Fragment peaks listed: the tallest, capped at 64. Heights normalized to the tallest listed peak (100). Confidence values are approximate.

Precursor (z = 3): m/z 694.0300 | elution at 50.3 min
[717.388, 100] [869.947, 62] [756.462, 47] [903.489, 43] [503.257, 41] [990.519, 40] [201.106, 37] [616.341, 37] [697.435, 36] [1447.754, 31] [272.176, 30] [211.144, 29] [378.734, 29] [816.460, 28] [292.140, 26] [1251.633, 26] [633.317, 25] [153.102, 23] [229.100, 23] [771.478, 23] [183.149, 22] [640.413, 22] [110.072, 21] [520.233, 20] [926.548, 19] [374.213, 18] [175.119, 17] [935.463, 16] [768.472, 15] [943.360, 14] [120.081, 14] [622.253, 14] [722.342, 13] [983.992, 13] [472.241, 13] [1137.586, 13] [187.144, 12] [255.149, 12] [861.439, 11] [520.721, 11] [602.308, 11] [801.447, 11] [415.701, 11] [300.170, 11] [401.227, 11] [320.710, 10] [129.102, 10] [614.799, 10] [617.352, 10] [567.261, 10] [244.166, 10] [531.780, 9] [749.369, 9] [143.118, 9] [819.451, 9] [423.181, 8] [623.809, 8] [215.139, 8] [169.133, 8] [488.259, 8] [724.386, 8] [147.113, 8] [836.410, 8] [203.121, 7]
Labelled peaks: y1 +R at 175.119, y3 +QA at 374.213, y4 +E at 503.257, y5 +L at 616.341, y6 +T at 717.388, y7 +V at 816.460, y8 +S at 903.489, y9 +S at 990.519, y10 +F at 1137.586, y11 +N at 1251.633, y13 +PV at 1447.754, y13++ at 724.386, y16++ +PGH at 869.947, y17++ +M at 935.463, y18++ +P at 983.992, b2 +IP at 211.144, b6 at 633.317, b9++ +PVN at 472.241, y16-NH3++ at 861.439, b12-H2O++ at 623.809, a2 at 183.149, int. TL-CO at 187.144, int. PM-CO at 201.106, int. TL at 215.139, int. PM at 229.100, int. PGH at 292.140, int. MPGH at 423.181, int. PGHPV at 488.259, int. PMPGH at 520.233, int. PGHPVN at 602.308, immonium H at 110.072, immonium F at 120.081
Matches:
#1 IPMPGHPVNFSSVTLEQAR | 90%
PTMs: none; Molecular formula: C92H146N26O27S; Monoisotopic mass: 2079.0571 Da; Precursor mass error: +5.3 ppm; Bond coverage: 14 of 18; Species: Homo sapiens

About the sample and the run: Sample origin: Homo sapiens. Fragmented using HCD.